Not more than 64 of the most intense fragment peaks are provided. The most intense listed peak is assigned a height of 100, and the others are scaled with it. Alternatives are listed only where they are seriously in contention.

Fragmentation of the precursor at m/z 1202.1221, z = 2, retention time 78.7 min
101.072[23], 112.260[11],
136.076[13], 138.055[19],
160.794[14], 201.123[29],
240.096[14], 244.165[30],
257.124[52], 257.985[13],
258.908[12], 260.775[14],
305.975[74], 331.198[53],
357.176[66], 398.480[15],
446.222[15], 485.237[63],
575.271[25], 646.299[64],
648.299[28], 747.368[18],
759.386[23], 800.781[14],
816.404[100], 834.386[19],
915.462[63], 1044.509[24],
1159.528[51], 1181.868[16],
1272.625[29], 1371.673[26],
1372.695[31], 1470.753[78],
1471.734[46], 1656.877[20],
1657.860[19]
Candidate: DLQQYVSVVVLDEVGLAEDSPK
Reliability: 0.99
Competing matches: -
Precursor error: +3.3 ppm
Intensity explained: 78%
Bonds covered: 18 of 21
Protein match: E3 ubiquitin-protein ligase RNF213 (RNF213, Q63HN8)
Residues: 2833-2854
Protein's organism: Homo sapiens
Order not fixed by the main ion series: D1-Q3, P21-K22
Peak labels:
244.165: y2
331.198: y3
446.222: y4
575.271: y5
646.299: y6
759.386: y7
816.404: y8
915.462: y9
1044.509: y10
1159.528: y11
1272.625: y12
1371.673: y13
1470.753: y14
1656.877: y16
357.176: b3
485.237: b4
648.299: b5
747.368: b6
834.386: b7
1471.734: b13-NH3
201.123: a2
257.124: int. QQ
101.072: imm(Q)
136.076: imm(Y)

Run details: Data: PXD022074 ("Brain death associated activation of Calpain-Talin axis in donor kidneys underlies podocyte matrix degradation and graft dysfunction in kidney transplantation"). The sample under study is from Homo sapiens. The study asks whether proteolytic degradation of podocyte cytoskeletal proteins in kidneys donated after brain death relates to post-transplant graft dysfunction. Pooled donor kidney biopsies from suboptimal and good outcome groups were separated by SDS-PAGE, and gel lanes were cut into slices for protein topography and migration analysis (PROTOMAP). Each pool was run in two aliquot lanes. Sample conditions: run type: fraction series; material: kidney cortex biopsy, pooled; fraction: gel slice 01. The digest was prepared with trypsin. Instrument used: Q Exactive HF.